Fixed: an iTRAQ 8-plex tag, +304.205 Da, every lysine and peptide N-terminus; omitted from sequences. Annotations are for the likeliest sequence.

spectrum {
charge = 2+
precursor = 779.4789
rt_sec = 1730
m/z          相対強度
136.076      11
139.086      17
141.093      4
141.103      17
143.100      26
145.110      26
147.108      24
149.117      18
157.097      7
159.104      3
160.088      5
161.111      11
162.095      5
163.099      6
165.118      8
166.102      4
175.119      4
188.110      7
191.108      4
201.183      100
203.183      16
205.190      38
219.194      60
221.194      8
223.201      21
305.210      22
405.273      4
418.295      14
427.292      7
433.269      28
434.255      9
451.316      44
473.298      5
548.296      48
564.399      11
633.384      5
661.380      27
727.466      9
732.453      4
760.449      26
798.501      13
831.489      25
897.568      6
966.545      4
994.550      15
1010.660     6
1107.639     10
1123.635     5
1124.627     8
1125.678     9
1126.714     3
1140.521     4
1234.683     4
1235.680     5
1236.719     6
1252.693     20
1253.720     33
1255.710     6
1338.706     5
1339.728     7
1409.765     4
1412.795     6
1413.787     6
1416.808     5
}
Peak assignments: 136.076: Y immonium, 305.210: cleaved tag, 405.273: a1, 433.269: b1, 451.316: y1, 548.296: b2, 564.399: y2, 633.384: a3, 661.380: b3, 727.466: y3, 732.453: a4, 760.449: b4, 798.501: y4, 831.489: b5, 897.568: y5, 994.550: b6, 1010.660: y6, 1107.639: b7, 1125.678: y7
Putative peptide: QDLVAYLK - 99%
Modifications: only the fixed ones
Matched intensity: 35%
Cleavages seen: 7 of 7
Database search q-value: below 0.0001
Residues whose order the peaks leave open: none

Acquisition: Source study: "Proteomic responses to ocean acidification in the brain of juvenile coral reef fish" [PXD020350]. Origin (species): Acanthochromis polyacanthus. The sample: material: whole brain; time: juvenile, 5 weeks old; extract: protein, tryptic peptides, SCX fractionated; mixed channels: control and elevated CO2 (short-term, long-term, inter-generational) for sensitive and tolerant parental phenotypes. The protein sample was treated with trypsin for digestion. Instrument for these spectra: Q Exactive HF.